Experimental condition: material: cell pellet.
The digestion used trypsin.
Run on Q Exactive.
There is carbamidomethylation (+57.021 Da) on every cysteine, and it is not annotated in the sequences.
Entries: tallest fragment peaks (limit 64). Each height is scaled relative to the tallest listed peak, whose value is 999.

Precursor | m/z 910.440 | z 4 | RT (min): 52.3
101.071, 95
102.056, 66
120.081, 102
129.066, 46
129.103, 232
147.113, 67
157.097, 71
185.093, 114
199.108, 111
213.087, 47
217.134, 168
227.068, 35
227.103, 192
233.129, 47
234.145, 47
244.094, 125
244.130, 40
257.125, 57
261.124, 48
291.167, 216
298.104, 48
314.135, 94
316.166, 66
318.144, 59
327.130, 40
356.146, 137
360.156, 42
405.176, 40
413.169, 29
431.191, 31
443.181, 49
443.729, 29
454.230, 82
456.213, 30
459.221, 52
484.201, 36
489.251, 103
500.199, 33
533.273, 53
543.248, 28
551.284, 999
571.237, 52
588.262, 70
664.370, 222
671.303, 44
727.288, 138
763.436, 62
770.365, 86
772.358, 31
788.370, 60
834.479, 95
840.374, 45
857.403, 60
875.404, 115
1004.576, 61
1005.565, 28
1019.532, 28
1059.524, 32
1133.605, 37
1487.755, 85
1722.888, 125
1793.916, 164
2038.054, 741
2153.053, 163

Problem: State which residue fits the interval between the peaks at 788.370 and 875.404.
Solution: The separation is 87.034, consistent with serine (S) at residue mass 87.032.

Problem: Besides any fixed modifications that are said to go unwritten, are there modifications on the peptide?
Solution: Negative.

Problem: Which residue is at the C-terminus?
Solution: Lysine, K.

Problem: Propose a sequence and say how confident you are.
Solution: TDKNETVSPEEGAQDPFASGTTDKEGLAVLPYGSK, high, 99%

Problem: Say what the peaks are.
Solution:
551.284: y(5)
2038.054: y(20)
129.103: y(1)-18
664.370: y(6)
291.167: y(3)
227.103: internal-PE
1793.916: y(18)
2153.053: y(21)
356.146: internal-PEE
244.094: internal-NE
1722.888: y(17)
875.404: b(8)
185.093: internal-SP
199.108: internal-PE-28
120.081: F immonium
834.479: y(8)
101.071: Q immonium
314.135: internal-SPE
770.365: b(7)-18
454.230: y(4)
157.097: internal-SP-28
588.262: b(5)
147.113: y(1)
316.166: internal-PFA
102.056: E immonium
763.436: y(7)
1004.576: y(10)
788.370: b(7)
857.403: b(8)-18
318.144: internal-PYG
257.125: internal-GAQ
533.273: y(5)-18
459.221: b(4)
571.237: b(5)-17
443.181: internal-SPEE
261.124: internal-PY
213.087: internal-DP
234.145: y(2)
233.129: internal-PY-28
129.066: internal-GA
671.303: b(6)-18
360.156: internal-DPF
244.130: internal-DK
405.176: internal-PYGS
1133.605: y(11)
484.201: internal-PEEGA
431.191: internal-DPFA
413.169: internal-PEEG
1019.532: y(20)^2